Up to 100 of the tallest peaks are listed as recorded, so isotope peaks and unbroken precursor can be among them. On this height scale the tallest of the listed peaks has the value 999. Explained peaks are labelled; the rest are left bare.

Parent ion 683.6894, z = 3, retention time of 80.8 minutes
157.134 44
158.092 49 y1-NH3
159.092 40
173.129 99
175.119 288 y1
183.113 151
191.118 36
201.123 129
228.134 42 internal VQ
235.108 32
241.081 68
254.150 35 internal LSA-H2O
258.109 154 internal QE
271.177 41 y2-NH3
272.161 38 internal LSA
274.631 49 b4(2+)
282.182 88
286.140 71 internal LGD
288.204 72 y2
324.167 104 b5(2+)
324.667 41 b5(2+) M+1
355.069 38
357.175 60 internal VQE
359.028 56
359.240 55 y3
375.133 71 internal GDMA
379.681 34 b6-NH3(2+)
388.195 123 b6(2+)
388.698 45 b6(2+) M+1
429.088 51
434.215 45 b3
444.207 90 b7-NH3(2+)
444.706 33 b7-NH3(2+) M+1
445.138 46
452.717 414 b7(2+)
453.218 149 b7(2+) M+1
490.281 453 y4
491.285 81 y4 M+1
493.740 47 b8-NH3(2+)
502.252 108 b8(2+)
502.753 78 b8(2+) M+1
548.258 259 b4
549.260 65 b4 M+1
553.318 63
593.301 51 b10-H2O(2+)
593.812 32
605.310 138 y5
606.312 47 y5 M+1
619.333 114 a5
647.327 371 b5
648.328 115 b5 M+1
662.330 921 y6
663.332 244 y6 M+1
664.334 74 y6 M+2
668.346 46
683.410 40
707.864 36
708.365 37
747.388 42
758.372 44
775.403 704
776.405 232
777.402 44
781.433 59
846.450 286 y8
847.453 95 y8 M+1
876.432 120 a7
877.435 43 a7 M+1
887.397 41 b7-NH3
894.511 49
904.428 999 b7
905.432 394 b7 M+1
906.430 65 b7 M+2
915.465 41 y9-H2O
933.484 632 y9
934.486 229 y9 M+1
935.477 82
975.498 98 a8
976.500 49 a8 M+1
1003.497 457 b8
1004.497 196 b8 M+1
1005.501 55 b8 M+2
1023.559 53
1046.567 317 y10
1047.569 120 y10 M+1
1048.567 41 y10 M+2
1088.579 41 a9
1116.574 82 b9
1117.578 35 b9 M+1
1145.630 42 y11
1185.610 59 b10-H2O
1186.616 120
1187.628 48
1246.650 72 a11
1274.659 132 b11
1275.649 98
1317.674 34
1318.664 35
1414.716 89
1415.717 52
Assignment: RNYNVQEVLSALGDMAIR (confidence 0.99)
Mods: none | Elemental formula: C87H145N27O28S | Theoretical neutral mass: 2048.0473 Da | Intensity explained: 77% | Bonds covered: 15 of 17 | Observed mass: 2048.046 Da | Stretches of unproven order: R1-Y3
Further peaks fit a co-eluting peptide: VTVADFPMYELLDQHIR (3+), giving b2 201.123, y4 553.318, y5 668.346, y6 781.433, y7 894.511, y8 1023.559, y9 1186.616, y11 1414.716

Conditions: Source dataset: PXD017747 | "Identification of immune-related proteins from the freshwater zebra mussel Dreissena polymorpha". Sample organism: Dreissena polymorpha. enzyme=trypsin. Which instrument? Q Exactive HF.